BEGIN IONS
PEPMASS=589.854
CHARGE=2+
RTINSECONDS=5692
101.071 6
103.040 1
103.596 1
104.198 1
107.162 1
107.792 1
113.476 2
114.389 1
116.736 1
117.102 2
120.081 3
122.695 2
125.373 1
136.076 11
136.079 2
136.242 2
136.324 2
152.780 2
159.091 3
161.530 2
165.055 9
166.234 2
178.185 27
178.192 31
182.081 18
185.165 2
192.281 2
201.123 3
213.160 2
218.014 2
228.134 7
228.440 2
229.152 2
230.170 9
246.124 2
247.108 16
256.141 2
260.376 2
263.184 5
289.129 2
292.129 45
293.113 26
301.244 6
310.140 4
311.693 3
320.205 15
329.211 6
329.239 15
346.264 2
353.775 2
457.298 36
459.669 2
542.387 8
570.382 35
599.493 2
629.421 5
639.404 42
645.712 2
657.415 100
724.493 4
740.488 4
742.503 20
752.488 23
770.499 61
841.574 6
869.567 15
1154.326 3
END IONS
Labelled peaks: y1 (182.08), y2 (310.14), b1 (329.24), b2 (457.30), b3 (570.38), b4 (657.42), b5 (770.50), b6 (869.57), y2-H2O (292.13), y2-NH3 (293.11), b4-H2O (639.40), b5-H2O (752.49), a1 (301.24), a3 (542.39), a4 (629.42), a5 (742.50), a6 (841.57), internal LV-CO (185.17), internal IS (201.12), internal LV (213.16), internal VQ (228.13), immonium Q (101.07), immonium Y (136.08), intact tag (230.17)
First choice: [+229.1629]-VQISLVQY (0.99)
Calculated monoisotopic mass: 1177.6910 Da | Intensity explained: 73% | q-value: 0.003 | Protein's organism: Homo sapiens | Specificity: one end was not made by the enzyme | Order not shown by the fragments: none

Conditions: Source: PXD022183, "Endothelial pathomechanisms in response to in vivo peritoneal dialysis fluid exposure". The sample is from Homo sapiens. Digest: trypsin. Instrument = Q Exactive; fragmentation = HCD.